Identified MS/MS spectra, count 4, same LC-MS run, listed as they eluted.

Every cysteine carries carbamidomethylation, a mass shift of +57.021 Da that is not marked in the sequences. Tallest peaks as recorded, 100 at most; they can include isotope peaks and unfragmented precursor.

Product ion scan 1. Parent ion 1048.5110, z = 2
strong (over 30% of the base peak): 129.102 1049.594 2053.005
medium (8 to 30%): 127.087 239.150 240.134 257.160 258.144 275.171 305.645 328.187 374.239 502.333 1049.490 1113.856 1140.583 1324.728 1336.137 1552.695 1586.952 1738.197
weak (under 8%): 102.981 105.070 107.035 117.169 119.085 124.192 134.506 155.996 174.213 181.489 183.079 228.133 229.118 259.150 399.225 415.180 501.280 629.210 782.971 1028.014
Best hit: IDVAEEEK(+42.01)YDMEVKVQK picked at isotope +1
Conf.: very likely, 85%
Could also be: IDVAEEEKYDMEVK(+42.01)VQK picked at isotope +1 - long shot, 5%
Same sequence; the site is what is uncertain.
Taxon: Mus musculus; Order not fixed by the main ion series: I1-D2, E5-V13, Q16-K17
Annotation (top candidate): y1-H2O (129.102); b2 (229.118); y2-H2O (257.160); y2-NH3 (258.144); y2-NH3 isotope (259.150); y2 (275.171); b3 (328.187); y3 (374.239); b4 (399.225); y4 (502.333)

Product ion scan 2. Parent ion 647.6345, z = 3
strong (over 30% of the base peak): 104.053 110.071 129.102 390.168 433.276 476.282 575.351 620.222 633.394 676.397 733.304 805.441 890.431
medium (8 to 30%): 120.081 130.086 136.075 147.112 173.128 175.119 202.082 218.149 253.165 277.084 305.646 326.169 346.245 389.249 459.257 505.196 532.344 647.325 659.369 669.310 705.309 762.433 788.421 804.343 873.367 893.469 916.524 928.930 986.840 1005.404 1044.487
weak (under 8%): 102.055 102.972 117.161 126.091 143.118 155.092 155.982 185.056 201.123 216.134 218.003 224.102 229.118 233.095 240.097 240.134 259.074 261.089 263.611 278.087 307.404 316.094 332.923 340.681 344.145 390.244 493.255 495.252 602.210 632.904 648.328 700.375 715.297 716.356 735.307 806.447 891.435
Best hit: M(+15.99)EIDDLASNMETVSK(+43.01)AK
Conf.: very likely, 90%
Taxon: Mus musculus; Order not fixed by the main ion series: M1-E2, S8-M10
Annotation: immonium E (102.055); immonium M (104.053); y1-H2O (129.102); y1-NH3 (130.086); y1 (147.112); y2-NH3 (201.123); int(SN) (202.082); y2 (218.149); int(ID) (229.118); int(ME-CO) (233.095); b2-H2O (259.074); int(ME) (261.089); b2 (277.084); b2 isotope (278.087); b3-CH4SO (326.169); int(IDD) (344.145); y3 (389.249); b3 (390.168); y4-NH3 (459.257); y4 (476.282); b4 (505.196); y5 (575.351); b5-H2O (602.210); b5 (620.222); y6-NH3 (659.369); b6-CH4SO (669.310); y6 (676.397); a6 (705.309); b6-H2O (715.297); b6 (733.304); b7 (804.343); y7 (805.441); y7 isotope (806.447); b8-H2O (873.367)

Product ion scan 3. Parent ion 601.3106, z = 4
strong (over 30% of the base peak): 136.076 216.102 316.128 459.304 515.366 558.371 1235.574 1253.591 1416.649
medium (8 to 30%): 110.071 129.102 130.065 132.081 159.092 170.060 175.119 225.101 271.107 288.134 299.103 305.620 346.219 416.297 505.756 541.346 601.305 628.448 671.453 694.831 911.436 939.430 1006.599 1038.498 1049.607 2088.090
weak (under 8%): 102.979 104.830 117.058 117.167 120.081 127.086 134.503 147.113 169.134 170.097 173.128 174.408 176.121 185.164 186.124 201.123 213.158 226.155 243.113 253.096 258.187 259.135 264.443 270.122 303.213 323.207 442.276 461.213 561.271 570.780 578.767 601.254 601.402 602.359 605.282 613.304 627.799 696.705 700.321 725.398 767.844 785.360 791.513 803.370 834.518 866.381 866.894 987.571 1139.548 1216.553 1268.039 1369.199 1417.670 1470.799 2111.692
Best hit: WEPPK(+42.01)YDGGSHVTNYIVLKR picked at isotope +1
Conf.: very likely, 90%
Taxon: Mus musculus; Order not fixed by the main ion series: W1-E2, P3-V12, T13-N14
Annotation: immonium H (110.071); immonium Y (136.076); immonium W (159.092); y1 (175.119); y1 isotope (176.121); y4 2+ (258.187); a2 (288.134); y2 (303.213); b2 (316.128); y3 (416.297); y4 (515.366); y5 (628.448); y6 (791.513); y8 (1006.599)

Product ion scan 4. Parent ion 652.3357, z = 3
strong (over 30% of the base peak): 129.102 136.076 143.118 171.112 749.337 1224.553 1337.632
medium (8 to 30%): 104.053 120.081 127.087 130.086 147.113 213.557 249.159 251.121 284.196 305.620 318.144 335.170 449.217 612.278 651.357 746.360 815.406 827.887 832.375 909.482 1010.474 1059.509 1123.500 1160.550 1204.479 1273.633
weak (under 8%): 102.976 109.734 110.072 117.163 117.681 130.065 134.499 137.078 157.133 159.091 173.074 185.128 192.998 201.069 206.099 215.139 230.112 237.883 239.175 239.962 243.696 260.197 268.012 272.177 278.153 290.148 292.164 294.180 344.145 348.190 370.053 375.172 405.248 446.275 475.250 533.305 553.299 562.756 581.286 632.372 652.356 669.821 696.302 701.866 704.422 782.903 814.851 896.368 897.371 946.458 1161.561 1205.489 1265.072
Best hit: VAIYK(+42.01)LTGAVM(+15.99)HYGNMK picked at isotope +1
Conf.: near certain, 99%
Taxon: Mus musculus; Order not fixed by the main ion series: V1-A2, Y4-K5, G8-V10, G14-N15
Annotation: immonium M (104.053); immonium H (110.072); y1-H2O (129.102); y1-NH3 (130.086); immonium Y (136.076); immonium Y isotope (137.078); a2 (143.118); y1 (147.113); int(AI-CO) (157.133); b2 (171.112); int(AI) (185.128); int(LT) (215.139); int(TGA) (230.112); y2 (278.153); b3 (284.196); int(AIY) (348.190); y6 2+ (375.172); y4 (449.217); y5 (612.278); y6 (749.337); y7-CH4SO (832.375); y7 (896.368); y7 isotope (897.371); y10-CH4SO (1059.509); y10 (1123.500); y11-CH4SO (1160.550); y11-CH4SO isotope (1161.561); y11 (1224.553); y12-CH4SO (1273.633); y12 (1337.632)

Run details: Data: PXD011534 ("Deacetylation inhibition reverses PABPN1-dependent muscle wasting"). The sample originates from Mus musculus. Recorded for this sample: genotype: PABPN1 knockdown (shRNA); extract: acetyl-lysine peptide enrichment. The sample was digested using trypsin. Acquisition instrument: Q Exactive.